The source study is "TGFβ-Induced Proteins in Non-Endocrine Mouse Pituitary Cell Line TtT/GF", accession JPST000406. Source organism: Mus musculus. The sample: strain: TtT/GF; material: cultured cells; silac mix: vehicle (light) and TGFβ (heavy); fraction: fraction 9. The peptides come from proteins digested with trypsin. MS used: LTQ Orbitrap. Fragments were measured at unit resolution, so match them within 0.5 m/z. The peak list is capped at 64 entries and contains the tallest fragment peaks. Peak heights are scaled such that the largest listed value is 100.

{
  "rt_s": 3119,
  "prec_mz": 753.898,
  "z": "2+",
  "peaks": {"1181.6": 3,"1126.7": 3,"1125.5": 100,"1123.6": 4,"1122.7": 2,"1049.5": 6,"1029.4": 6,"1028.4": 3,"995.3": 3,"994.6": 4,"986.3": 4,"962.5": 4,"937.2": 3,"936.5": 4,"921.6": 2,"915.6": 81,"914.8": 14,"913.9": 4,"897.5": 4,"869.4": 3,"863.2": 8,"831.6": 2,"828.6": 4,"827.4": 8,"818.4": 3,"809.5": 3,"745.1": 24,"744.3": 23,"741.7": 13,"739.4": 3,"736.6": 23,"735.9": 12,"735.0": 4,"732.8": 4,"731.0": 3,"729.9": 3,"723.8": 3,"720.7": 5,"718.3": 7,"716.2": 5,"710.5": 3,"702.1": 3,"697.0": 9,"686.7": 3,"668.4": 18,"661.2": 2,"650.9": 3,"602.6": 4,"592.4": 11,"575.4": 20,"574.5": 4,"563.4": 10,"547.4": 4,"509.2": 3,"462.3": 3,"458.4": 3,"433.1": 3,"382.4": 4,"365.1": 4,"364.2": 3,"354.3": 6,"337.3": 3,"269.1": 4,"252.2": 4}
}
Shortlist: {"NGPLPIPSEGSGFTK(+6)": "confident"}
Chemical formula: C61[13C]6H105N17O22
Monoisotopic mass: 1505.7821 Da
Intensity explained: 59%
Precursor neutral mass: 1505.781 Da
Stretches of unproven order: S8-G10, G12-K15
Peaks accounted for: 818.4 = y8, 915.6 = y9, 1028.4 = y10, 1125.5 = y11, 563.4 = y11^2+, 668.4 = y13^2+, 697.0 = y14^2+, 269.1 = b3, 382.4 = b4, 592.4 = b6, 962.5 = b10, 1049.5 = b11, 897.5 = y9-H2O, 252.2 = b3-NH3, 364.2 = b4-H2O, 365.1 = b4-NH3, 462.3 = b5-NH3, 574.5 = b6-H2O, 575.4 = b6-NH3, 354.3 = a4, 745.1 = prec-H2O^2+, 1126.7 = y11 13C